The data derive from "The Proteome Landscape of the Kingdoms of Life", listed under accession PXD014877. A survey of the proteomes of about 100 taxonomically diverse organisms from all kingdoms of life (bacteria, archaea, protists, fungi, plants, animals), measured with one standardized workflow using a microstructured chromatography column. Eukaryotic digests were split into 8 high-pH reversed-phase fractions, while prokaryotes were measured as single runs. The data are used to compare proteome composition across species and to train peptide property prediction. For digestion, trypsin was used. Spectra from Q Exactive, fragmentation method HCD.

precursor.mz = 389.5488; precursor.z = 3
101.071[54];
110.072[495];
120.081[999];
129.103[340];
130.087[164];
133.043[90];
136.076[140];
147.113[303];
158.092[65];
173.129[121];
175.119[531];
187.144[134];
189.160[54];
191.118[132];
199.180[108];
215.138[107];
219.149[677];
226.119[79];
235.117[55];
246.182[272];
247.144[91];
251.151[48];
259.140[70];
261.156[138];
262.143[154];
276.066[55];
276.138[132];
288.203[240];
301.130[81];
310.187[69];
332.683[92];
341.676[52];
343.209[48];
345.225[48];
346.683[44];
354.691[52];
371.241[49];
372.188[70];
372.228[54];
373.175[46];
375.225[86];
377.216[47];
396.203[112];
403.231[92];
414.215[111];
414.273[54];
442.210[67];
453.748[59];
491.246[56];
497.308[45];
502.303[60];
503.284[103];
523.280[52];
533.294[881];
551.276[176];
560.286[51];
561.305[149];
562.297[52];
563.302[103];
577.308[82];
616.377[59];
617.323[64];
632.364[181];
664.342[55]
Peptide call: HYLHLIENK
Chance of being right: 0.70
Also possible: HYLHIIENK (prob. 0.30)
Measured neutral mass: 1165.625 Da
Annotation, assuming the first:
147.11	y1
261.16	y2
503.28	y4
377.22	y6^2+
301.13	b2
414.22	b3
551.28	b4
276.14	b4^2+
332.68	b5^2+
453.75	b7^2+
129.10	y1-18
130.09	y1-17
372.19	y3-18
373.18	y3-17
396.20	b3-18
523.28	a4
110.07	immonium H
136.08	immonium Y